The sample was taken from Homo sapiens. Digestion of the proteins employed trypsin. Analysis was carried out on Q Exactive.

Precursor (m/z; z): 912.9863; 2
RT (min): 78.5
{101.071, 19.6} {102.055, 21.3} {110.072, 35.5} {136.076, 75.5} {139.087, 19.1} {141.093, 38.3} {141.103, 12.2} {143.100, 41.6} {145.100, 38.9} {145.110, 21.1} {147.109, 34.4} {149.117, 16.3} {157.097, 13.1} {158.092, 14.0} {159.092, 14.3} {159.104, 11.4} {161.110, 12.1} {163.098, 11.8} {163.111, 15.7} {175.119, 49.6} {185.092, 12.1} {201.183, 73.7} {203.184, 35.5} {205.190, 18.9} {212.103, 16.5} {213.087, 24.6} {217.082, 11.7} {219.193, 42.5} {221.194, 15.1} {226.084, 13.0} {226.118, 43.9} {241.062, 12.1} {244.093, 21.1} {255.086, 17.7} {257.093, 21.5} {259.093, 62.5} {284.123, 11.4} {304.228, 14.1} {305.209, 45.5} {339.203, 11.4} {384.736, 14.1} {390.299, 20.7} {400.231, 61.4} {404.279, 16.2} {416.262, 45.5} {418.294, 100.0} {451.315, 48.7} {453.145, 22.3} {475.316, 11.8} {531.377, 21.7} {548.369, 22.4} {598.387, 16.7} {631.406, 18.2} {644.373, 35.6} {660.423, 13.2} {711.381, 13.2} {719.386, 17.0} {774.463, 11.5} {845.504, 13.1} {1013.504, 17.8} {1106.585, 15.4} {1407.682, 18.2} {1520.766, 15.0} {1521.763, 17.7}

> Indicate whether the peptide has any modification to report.
Yes. To be listed: an iTRAQ 8-plex tag on the N-terminus.

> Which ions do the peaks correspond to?
175.119 = y1 +R | 416.262 = y3 +QL | 644.373 = y5 +LD | 1106.585 = y9 | 1407.682 = y12 +GED | 418.294 = b1 +[+304.2054]-I | 475.316 = b2 +G | 719.386 = b4 +ED | 158.092 = y1-NH3 | 390.299 = a1 | 101.071 = immonium Q | 102.055 = immonium E

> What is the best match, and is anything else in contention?
[+304.2054]-IGEDFISDLDQLR
How sure: almost certain, 99%